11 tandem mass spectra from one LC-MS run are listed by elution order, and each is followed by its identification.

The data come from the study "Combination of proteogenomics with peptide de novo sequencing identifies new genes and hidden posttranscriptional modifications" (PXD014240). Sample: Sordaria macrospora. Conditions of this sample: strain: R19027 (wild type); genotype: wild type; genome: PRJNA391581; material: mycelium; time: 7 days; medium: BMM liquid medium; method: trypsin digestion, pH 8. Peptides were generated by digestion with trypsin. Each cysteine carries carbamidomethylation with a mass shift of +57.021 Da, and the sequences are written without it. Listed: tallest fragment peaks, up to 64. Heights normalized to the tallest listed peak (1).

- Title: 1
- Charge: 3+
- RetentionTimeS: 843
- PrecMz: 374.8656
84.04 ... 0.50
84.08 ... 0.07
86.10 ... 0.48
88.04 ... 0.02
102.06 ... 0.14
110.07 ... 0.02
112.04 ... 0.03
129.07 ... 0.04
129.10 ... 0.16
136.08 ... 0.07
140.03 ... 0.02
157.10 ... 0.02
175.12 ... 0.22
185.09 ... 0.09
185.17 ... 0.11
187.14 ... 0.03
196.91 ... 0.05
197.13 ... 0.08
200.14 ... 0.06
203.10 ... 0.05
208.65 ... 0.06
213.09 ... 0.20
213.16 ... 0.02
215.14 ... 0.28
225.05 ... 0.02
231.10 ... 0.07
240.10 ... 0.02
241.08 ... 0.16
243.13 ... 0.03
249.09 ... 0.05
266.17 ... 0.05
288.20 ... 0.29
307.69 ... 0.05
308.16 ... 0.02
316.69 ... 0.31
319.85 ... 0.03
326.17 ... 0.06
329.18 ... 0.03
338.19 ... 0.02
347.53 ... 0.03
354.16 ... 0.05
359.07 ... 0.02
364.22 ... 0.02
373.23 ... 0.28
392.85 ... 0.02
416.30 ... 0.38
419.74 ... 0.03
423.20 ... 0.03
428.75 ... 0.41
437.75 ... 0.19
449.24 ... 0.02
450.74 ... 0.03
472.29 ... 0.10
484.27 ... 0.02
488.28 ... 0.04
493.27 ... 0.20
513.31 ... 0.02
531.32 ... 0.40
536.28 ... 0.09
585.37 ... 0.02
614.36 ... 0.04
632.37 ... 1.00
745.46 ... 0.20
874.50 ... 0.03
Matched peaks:
175.12 y1 +R
288.20 y2 +L
416.30 y3 +K
208.65 y3++
531.32 y4 +D
266.17 y4++
632.37 y5 +T
316.69 y5++
745.46 y6 +I
373.23 y6++
874.50 y7 +E
437.75 y7++
488.28 y8++ +T
249.09 b2 +M[+15.9949]T
200.14 y3-NH3++
513.31 y4-H2O
614.36 y5-H2O
307.69 y5-H2O++
364.22 y6-H2O++
428.75 y7-H2O++
185.09 b2-CH4SO
187.14 int IT-CO
197.13 int IT-H2O
203.10 int TE-CO
213.09 int TE-H2O
215.14 int IT
231.10 int TE
243.13 int EI
84.04 imm E-H2O
84.08 imm K-NH3
86.10 imm L/I
88.04 imm D
102.06 imm E
Possible peptides:
- M[+15.9949]TEITDKLR [99%]
Taxon: Sordaria macrospora

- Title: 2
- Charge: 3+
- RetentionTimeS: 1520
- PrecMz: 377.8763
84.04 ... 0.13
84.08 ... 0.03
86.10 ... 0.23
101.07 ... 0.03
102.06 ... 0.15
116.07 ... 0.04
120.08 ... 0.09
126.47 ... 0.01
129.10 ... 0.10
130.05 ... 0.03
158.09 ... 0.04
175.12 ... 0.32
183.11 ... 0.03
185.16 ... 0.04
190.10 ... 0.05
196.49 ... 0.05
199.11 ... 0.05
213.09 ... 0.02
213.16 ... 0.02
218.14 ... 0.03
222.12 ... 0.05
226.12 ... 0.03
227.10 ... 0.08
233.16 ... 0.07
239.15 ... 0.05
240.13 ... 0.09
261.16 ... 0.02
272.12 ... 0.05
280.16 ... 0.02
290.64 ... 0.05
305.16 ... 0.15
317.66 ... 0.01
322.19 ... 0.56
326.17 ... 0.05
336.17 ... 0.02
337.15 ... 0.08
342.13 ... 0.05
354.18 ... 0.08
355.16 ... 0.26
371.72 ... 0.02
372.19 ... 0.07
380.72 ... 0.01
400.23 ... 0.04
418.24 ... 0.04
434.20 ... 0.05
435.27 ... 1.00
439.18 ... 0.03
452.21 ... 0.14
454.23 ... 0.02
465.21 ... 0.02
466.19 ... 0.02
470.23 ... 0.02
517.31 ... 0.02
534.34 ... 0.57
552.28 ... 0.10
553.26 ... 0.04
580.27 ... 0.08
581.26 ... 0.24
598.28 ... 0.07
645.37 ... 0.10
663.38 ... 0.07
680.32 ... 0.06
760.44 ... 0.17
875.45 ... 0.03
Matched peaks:
175.12 y1 +R
322.19 y2 +F
435.27 y3 +L
218.14 y3++
534.34 y4 +V
663.38 y5 +E
760.44 y6 +P
380.72 y6++
372.19 b3 +QKD
598.28 b5 +PE
158.09 y1-NH3
305.16 y2-NH3
418.24 y3-NH3
517.31 y4-NH3
645.37 y5-H2O
371.72 y6-H2O++
239.15 b2-H2O
240.13 b2-NH3
120.08 b2-H2O++
354.18 b3-H2O
355.16 b3-NH3
452.21 b4-NH3
226.12 b4-H2O++
580.27 b5-H2O
581.26 b5-NH3
290.64 b5-H2O++
680.32 b6-NH3
101.07 a1
185.16 int VL-CO
199.11 int PE-CO
213.09 int DP
213.16 int VL
227.10 int PE
233.16 int LF-CO
261.16 int LF
342.13 int DPE
470.23 int KDPE
84.04 imm E-H2O
84.08 imm K-NH3
86.10 imm L/I
102.06 imm E
Possible peptides:
- QKDPEVLFR [99%]
Taxon: Sordaria macrospora

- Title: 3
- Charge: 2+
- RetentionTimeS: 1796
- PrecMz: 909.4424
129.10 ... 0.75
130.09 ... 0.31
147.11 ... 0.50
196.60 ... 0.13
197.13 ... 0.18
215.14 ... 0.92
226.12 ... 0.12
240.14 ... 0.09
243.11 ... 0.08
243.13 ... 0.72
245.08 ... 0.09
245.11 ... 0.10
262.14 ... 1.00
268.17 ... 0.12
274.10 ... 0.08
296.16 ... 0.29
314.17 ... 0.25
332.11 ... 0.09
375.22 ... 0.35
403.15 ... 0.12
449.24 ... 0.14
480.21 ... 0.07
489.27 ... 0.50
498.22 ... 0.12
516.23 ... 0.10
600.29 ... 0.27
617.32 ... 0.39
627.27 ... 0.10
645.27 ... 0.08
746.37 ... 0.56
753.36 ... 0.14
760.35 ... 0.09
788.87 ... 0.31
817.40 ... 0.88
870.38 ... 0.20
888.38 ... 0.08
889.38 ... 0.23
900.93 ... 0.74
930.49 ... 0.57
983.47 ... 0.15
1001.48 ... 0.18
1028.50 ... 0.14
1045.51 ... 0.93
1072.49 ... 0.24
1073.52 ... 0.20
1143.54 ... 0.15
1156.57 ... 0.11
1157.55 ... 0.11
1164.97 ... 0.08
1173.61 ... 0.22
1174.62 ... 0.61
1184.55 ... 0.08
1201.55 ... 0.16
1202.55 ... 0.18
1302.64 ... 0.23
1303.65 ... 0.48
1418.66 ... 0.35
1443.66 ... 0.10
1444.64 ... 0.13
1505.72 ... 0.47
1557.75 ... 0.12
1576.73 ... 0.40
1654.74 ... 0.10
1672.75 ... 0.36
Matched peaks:
147.11 y1 +K
262.14 y2 +D
375.22 y3 +I
489.27 y4 +N
617.32 y5 +Q
746.37 y6 +E
817.40 y7 +A
930.49 y8 +L
1045.51 y9 +D
1173.61 y10 +K
1302.64 y11 +E
243.13 b2 +EL
314.17 b3 +A
516.23 b5 +SD
645.27 b6 +E
888.38 b8 +KD
1001.48 b9 +L
1201.55 b11 +AE
1443.66 b13 +QN
129.10 y1-H2O
130.09 y1-NH3
245.11 y2-NH3
600.29 y5-NH3
1028.50 y9-NH3
1156.57 y10-NH3
1557.75 y14-H2O
296.16 b3-H2O
498.22 b5-H2O
627.27 b6-H2O
870.38 b8-H2O
983.47 b9-H2O
1654.74 b15-NH3
215.14 a2
900.93 p-NH3++
243.11 int QN
245.08 int DE
274.10 int ASD
332.11 int SDE
403.15 int ASDE
1202.55 b11 isotope
Possible peptides:
- ELASDEKDLAEQNIDK [99%]
Taxon: Sordaria macrospora

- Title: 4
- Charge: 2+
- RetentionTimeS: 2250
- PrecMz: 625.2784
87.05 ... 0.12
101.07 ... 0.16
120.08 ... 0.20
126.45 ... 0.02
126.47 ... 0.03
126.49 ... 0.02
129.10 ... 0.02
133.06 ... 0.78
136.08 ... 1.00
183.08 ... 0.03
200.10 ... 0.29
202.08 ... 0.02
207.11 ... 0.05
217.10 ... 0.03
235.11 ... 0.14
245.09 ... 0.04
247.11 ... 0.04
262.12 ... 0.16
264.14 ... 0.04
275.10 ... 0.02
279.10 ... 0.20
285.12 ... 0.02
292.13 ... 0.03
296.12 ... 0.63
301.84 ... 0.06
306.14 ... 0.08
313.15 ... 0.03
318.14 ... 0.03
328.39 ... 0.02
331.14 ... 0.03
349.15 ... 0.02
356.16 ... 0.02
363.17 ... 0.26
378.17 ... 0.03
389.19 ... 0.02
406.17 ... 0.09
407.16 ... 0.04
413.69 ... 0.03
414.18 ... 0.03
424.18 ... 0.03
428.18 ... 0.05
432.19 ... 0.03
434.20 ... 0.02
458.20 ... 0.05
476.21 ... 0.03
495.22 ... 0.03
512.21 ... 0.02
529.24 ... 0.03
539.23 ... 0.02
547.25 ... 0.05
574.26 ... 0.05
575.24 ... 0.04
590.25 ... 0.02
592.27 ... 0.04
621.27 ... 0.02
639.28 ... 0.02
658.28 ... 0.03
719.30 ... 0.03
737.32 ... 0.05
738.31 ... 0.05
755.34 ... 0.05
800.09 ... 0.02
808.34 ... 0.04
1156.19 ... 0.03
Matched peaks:
133.06 y1 +N
296.12 y2 +Y
424.18 y3 +Q
495.22 y4 +A
658.28 y5 +Y
262.12 b2 +FN
349.15 b3 +S
592.27 b6 +TAA
755.34 b7 +Y
279.10 y2-NH3
406.17 y3-H2O
407.16 y3-NH3
245.09 b2-NH3
331.14 b3-H2O
432.19 b4-H2O
574.26 b6-H2O
575.24 b6-NH3
737.32 b7-H2O
738.31 b7-NH3
200.10 int AQ
202.08 int NS
207.11 int AY-CO
235.11 int AY
264.14 int QY-CO
292.13 int QY
306.14 int AAY
363.17 int YAQ
87.05 imm N
101.07 imm Q
120.08 imm F
136.08 imm Y
Possible peptides:
- FNSTAAYAQYN [99%]
Taxon: Sordaria macrospora

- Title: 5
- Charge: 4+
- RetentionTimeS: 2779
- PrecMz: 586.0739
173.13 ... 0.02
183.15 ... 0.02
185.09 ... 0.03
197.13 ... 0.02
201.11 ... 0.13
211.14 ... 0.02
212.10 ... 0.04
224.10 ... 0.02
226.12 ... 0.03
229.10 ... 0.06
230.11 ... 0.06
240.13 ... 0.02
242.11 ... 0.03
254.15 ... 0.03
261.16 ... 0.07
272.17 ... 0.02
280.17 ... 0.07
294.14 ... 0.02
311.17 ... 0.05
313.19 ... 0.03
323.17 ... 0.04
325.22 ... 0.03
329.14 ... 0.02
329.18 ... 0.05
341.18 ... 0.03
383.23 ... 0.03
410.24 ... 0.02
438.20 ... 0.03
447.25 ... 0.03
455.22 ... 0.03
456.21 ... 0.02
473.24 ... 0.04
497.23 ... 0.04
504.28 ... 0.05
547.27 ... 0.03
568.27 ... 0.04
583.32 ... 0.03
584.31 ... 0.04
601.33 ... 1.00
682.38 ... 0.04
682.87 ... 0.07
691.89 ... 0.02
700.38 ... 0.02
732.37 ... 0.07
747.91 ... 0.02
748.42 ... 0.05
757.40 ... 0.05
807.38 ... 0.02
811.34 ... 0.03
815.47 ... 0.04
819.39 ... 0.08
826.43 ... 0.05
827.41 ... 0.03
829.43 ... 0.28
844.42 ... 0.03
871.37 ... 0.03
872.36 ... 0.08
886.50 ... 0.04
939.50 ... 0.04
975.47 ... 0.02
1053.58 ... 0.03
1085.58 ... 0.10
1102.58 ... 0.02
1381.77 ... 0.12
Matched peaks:
261.16 y2 +NK
447.25 y4 +SV
504.28 y5 +G
601.33 y6 +P
732.37 y7 +M
829.43 y8 +P
230.11 b2 +QT
329.18 b3 +V
1102.58 b10
700.38 b13++ +PLS
583.32 y6-H2O
584.31 y6-NH3
212.10 b2-H2O
311.17 b3-H2O
410.24 b4-H2O
1085.58 b10-NH3
1381.77 b13-H2O
747.91 b14-H2O++
748.42 b14-NH3++
939.50 b18-NH3++
183.15 int PL-CO
201.11 int PM-CO
211.14 int PL
224.10 int PGS-H2O
229.10 int PM
242.11 int PGS
325.22 int VKP
341.18 int PGSV
455.22 int PGSVN
Possible peptides:
- QTVVKPPHNTPLSLPMPGSVNK [90%]
Taxon: Sordaria macrospora

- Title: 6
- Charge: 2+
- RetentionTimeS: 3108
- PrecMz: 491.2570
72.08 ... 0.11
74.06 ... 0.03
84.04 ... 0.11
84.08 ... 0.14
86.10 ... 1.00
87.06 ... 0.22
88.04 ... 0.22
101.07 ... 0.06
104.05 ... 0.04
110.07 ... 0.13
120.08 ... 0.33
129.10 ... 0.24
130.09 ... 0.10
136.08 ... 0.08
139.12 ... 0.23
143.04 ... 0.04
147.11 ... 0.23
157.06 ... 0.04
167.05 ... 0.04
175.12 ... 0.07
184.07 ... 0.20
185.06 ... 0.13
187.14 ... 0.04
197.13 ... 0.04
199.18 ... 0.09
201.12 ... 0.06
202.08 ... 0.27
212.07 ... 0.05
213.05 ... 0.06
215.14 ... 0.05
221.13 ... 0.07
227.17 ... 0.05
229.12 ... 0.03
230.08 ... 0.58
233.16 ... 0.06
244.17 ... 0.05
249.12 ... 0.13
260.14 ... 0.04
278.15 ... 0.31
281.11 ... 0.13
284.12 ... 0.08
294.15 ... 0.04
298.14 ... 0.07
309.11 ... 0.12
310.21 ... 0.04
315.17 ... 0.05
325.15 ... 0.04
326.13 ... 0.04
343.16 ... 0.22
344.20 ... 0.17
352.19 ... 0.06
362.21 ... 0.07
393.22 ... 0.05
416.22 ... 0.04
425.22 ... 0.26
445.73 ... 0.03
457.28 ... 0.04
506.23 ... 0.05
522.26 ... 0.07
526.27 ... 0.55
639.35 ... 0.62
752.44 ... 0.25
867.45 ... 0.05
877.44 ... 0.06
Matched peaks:
147.11 y1 +K
278.15 y2 +M
425.22 y3 +F
526.27 y4 +T
639.35 y5 +I
752.44 y6 +I
230.08 b2 +ND
343.16 b3 +I
129.10 y1-H2O
130.09 y1-NH3
260.14 y2-H2O
212.07 b2-H2O
213.05 b2-NH3
325.15 b3-H2O
326.13 b3-NH3
87.06 a1
202.08 a2
315.17 a3
187.14 int IT-CO
197.13 int IT-H2O
199.18 int II-CO
201.12 int DI-CO
215.14 int IT
221.13 int TF-CO
227.17 int II
229.12 int DI
249.12 int TF
344.20 int ITF-H2O
362.21 int ITF
74.06 imm T
84.08 imm K-NH3
86.10 imm L/I
88.04 imm D
104.05 imm M
120.08 imm F
Possible peptides:
- NDIITFMK [99%]
Taxon: Sordaria macrospora

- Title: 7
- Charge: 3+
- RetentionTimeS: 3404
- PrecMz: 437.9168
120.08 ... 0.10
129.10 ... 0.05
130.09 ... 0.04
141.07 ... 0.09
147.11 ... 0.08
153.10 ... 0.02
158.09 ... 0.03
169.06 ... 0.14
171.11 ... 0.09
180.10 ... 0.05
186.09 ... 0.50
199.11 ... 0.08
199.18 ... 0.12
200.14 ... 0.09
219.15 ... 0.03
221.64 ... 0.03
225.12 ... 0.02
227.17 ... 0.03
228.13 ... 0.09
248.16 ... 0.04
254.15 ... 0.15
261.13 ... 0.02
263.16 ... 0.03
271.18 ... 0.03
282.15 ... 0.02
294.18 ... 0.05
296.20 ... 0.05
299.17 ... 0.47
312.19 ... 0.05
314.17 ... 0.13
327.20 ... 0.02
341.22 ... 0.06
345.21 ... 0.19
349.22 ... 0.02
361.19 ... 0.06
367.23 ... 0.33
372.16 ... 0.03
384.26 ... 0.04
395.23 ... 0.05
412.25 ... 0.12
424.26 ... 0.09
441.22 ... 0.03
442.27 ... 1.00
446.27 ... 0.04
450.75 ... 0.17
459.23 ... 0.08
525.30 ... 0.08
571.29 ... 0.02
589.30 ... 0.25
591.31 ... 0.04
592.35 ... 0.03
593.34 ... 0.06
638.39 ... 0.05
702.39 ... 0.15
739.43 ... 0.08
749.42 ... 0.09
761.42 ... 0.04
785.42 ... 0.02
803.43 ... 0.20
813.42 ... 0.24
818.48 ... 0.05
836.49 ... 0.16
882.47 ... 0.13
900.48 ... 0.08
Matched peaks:
147.11 y1 +K
248.16 y2 +T
345.21 y3 +P
442.27 y4 +P
221.64 y4++
589.30 y5 +M[+15.9949]
702.39 y6 +L
803.43 y7 +T
900.48 y8 +P
450.75 y8++
186.09 b2 +AN
299.17 b3 +L
412.25 b4 +I
129.10 y1-H2O
130.09 y1-NH3
327.20 y3-H2O
424.26 y4-H2O
525.30 y5-CH4SO
571.29 y5-H2O
638.39 y6-CH4SO
739.43 y7-CH4SO
785.42 y7-H2O
836.49 y8-CH4SO
882.47 y8-H2O
169.06 b2-NH3
282.15 b3-NH3
395.23 b4-NH3
592.35 b6-H2O
158.09 a2
271.18 a3
384.26 a4
171.11 int PT-CO
199.11 int PT
199.18 int LI-CO
200.14 int NL-CO
227.17 int LI
228.13 int NL
261.13 int LM[+15.9949]
294.18 int IPT-H2O
312.19 int IPT
341.22 int NLI
459.23 int PTLM[+15.9949]
Possible peptides:
- ANLIPTLM[+15.9949]PPTK [99%]
Taxon: Sordaria macrospora

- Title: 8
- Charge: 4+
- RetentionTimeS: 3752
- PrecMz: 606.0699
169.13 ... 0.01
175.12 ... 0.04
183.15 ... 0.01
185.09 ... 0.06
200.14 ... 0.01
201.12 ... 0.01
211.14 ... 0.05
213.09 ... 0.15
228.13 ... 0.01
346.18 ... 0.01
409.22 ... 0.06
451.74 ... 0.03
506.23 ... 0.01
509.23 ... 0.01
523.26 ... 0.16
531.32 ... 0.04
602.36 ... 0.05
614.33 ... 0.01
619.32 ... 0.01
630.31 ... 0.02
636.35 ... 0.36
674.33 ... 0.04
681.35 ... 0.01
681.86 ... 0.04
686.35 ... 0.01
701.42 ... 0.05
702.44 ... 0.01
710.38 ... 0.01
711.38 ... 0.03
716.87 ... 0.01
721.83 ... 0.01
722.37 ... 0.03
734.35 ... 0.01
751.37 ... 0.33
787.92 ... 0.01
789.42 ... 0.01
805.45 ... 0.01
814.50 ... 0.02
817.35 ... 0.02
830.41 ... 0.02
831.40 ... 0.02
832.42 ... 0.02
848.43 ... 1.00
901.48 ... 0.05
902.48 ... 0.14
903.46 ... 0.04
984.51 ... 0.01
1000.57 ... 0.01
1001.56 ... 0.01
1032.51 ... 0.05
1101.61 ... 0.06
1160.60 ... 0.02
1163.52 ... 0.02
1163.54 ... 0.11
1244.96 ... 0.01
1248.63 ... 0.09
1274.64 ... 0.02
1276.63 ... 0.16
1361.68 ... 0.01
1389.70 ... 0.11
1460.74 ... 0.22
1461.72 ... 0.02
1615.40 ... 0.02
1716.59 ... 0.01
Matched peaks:
175.12 y1 +R
409.22 y3 +SF
523.26 y4 +N
636.35 y5 +L
751.37 y6 +D
848.43 y7 +P
1163.54 b10
1276.63 b11 +I
1389.70 b12 +I
1460.74 b13 +A
506.23 y4-NH3
619.32 y5-NH3
734.35 y6-NH3
830.41 y7-H2O
831.40 y7-NH3
630.31 b11-NH3++
686.35 b12-H2O++
1248.63 a11
183.15 int IP-CO
185.09 int PD-CO
200.14 int LN-CO
211.14 int IP
213.09 int PD
228.13 int LN
Possible peptides:
- VSNKENGYRDIIAIPDLNSFR [99%]
Taxon: Sordaria macrospora

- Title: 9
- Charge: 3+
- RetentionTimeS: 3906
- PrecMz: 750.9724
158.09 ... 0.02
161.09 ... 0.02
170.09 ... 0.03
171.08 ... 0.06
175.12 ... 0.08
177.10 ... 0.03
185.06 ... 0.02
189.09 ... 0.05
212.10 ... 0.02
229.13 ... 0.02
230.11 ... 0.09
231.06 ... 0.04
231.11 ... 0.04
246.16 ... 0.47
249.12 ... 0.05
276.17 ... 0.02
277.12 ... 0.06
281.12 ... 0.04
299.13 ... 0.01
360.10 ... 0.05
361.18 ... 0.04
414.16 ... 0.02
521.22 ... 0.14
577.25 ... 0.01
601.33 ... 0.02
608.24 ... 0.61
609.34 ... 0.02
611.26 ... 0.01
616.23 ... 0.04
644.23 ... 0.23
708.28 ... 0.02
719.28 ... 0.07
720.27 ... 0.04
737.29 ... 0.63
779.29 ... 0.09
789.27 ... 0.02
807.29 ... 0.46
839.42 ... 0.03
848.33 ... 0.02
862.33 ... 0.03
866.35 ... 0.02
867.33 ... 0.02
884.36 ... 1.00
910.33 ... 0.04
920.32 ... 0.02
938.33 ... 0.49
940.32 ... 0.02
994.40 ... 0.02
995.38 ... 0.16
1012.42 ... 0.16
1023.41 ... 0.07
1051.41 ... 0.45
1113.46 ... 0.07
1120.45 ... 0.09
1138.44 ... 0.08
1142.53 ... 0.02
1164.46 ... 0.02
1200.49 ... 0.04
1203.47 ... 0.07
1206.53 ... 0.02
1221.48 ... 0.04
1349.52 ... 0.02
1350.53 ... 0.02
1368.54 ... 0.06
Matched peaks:
175.12 y1 +R
246.16 y2 +A
361.18 y3 +D
521.22 y4 +C
608.24 y5 +S
737.29 y6 +E
884.36 y7 +F
1012.42 y8 +Q
1113.46 y9 +T
1200.49 y10 +S
231.06 b2 +DD
360.10 b3 +E
644.23 b5 +FH
807.29 b6 +Y
938.33 b7 +M
1051.41 b8 +L
158.09 y1-NH3
229.13 y2-NH3
719.28 y6-H2O
866.35 y7-H2O
867.33 y7-NH3
994.40 y8-H2O
995.38 y8-NH3
920.32 b7-H2O
1120.45 b9-H2O
1221.48 b10-H2O
1350.53 b11-NH3
616.23 a5
779.29 a6
910.33 a7
161.09 int ST-CO
171.08 int ST-H2O
189.09 int ST
212.10 int TQ-H2O
230.11 int TQ
249.12 int EF-CO
277.12 int EF
Possible peptides:
- DDEFHYMLSTQFESCDAR [99%]
Taxon: Sordaria macrospora

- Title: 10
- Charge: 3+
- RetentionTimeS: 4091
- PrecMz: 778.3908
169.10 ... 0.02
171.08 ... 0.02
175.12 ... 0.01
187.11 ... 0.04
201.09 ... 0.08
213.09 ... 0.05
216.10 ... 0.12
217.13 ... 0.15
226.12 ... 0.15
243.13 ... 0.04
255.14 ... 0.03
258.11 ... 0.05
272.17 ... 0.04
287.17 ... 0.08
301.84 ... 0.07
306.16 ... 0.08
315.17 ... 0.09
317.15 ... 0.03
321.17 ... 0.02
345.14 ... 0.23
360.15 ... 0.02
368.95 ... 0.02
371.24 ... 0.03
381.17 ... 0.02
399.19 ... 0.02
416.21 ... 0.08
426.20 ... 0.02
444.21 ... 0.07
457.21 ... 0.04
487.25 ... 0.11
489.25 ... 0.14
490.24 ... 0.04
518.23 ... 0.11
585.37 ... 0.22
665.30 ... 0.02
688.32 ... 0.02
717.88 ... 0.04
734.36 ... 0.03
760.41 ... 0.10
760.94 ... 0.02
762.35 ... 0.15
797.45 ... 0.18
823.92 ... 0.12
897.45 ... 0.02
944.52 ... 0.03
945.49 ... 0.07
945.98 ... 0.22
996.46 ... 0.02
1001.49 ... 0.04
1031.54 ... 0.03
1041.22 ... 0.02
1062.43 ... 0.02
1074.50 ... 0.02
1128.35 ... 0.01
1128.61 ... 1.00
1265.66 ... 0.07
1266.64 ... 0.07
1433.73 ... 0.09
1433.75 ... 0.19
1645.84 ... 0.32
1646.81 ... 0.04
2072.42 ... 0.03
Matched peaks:
175.12 y1 +R
272.17 y2 +P
371.24 y3 +V
585.37 y5 +TI
797.45 y7 +PD
944.52 y8 +F
1031.54 y9 +S
1128.61 y10 +P
1265.66 y11 +H
1433.75 y13 +PA
1645.84 y15 +PD
945.49 y17++ +PF
187.11 b2 +VS
315.17 b4 +GA
444.21 b5 +E
688.32 b7 +PF
255.14 y2-NH3
1001.49 y18-NH3++
169.10 b2-H2O
226.12 b3-H2O
426.20 b5-H2O
287.17 a4
416.21 a5
201.09 int AE
213.09 int PD
216.10 int SGA
258.11 int GAE
306.16 int PAH
345.14 int SGAE
360.15 int FPD
381.17 int PDPA
457.21 int PFPD
490.24 int PAHPS
518.23 int PDPAH
Possible peptides:
- VSGAEPFPDPAHPSFPDTIVPR [99%]
Taxon: Sordaria macrospora

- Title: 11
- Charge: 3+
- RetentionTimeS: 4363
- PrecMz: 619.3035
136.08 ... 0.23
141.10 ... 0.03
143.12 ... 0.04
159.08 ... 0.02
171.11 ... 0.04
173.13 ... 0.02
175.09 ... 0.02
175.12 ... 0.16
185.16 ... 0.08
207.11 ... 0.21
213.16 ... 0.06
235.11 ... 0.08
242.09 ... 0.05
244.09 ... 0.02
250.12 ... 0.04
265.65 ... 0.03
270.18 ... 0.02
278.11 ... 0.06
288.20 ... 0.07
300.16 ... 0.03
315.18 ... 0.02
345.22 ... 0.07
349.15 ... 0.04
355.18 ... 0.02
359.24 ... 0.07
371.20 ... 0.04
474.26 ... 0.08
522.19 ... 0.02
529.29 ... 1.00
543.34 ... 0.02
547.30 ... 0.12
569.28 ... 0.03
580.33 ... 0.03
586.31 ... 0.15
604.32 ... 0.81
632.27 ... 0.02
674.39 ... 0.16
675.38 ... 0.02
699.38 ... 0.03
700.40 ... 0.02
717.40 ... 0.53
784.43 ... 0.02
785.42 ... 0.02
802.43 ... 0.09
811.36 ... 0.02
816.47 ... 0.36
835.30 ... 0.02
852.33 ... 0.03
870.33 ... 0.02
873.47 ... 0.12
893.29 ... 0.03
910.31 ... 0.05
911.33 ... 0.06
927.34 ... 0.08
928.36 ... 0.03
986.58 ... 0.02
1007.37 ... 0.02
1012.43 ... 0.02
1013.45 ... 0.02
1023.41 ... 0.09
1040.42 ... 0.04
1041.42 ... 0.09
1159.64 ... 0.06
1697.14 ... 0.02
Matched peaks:
175.12 y1 +R
288.20 y2 +I
359.24 y3 +A
474.26 y4 +D
674.39 y6 +SL
802.43 y7 +Q
873.47 y8 +A
986.58 y9 +L
870.33 b8
784.43 y7-H2O
785.42 y7-NH3
852.33 b8-H2O
Possible peptides:
- STNGFEM[+15.9949]SLAQSLDAIR [90%]
Taxon: Sordaria macrospora